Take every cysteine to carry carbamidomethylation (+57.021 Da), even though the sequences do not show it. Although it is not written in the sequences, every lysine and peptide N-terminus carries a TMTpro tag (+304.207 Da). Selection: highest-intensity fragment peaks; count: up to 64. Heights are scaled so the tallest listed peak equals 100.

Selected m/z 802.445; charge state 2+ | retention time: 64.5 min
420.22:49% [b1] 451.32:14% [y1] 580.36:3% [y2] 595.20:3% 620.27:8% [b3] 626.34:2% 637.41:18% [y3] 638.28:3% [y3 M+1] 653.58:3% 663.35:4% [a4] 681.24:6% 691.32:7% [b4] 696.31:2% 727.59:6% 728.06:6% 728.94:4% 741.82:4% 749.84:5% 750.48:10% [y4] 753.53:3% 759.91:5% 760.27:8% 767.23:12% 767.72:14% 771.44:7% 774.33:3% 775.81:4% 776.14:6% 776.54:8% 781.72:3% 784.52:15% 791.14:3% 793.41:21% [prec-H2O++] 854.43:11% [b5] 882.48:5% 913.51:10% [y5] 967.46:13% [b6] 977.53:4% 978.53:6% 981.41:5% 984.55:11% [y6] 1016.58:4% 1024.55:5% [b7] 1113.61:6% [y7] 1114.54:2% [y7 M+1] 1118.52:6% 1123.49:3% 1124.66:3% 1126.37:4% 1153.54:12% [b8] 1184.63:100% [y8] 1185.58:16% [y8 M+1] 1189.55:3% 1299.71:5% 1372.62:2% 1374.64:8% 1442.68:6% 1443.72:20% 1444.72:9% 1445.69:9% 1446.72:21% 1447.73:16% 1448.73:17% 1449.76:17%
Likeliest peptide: DAEAYLGEK, 99%
Elemental formula: C59[13C]14H116N12[15N]4O23 | Calculated mass: 1602.8750 Da | Intensity explained: 51% | Bond coverage: 8 of 8 | Protein match: Chaperone protein DnaK (dnaK, A0A291QBS4) | Neutral mass: 1602.875 Da | Order not shown by the fragments: none

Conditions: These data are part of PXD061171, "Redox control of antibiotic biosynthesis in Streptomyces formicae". Sample: Streptomyces formicae. Recorded for this sample: material: whole-cell biomass; medium: SFM agar; time: 5 days growth. The protein sample was treated with trypsin for digestion. Mass spectrometer: Orbitrap Eclipse. Fragmentation method: CID. Fragment tolerance: 0.5 m/z.